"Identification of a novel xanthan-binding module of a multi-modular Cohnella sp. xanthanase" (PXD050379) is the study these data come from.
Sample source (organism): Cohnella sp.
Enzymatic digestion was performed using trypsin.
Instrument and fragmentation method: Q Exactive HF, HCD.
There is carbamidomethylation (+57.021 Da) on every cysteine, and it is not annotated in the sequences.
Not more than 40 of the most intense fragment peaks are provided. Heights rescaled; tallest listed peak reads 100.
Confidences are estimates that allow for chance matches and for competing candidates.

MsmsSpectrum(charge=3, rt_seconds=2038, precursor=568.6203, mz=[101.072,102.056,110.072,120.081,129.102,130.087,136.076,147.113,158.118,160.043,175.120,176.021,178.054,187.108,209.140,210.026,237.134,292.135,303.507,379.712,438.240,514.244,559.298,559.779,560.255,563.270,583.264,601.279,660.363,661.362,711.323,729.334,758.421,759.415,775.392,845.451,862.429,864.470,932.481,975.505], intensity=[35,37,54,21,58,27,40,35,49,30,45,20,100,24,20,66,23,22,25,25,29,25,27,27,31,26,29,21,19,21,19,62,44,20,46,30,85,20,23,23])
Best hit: HVNYSQLSDDEIRK (confident, 99%)
PTMs: none; Elemental formula: C72H114N22O26; Explained intensity: 49%; Cleavages seen: 8 of 13; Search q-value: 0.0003; Protein match: Polysaccharide deacetylase family sporulation protein PdaB (pdaB, A0ABT6T9D6); Protein positions: 118-131
Peak labels: y1 +K = 147.113; y5 = 660.363; y6 +D = 775.392; y7 +S = 862.429; y8 +L = 975.505; b2 +HV = 237.134; b4 +NY = 514.244; b5 +S = 601.279; b6 +Q = 729.334; y1-18 = 129.102; y1-17 = 130.087; b5-18 = 583.264; b5-18^2 = 292.135; b6-18 = 711.323; a2 = 209.140; imm Q = 101.072; imm E = 102.056; imm H = 110.072; imm Y = 136.076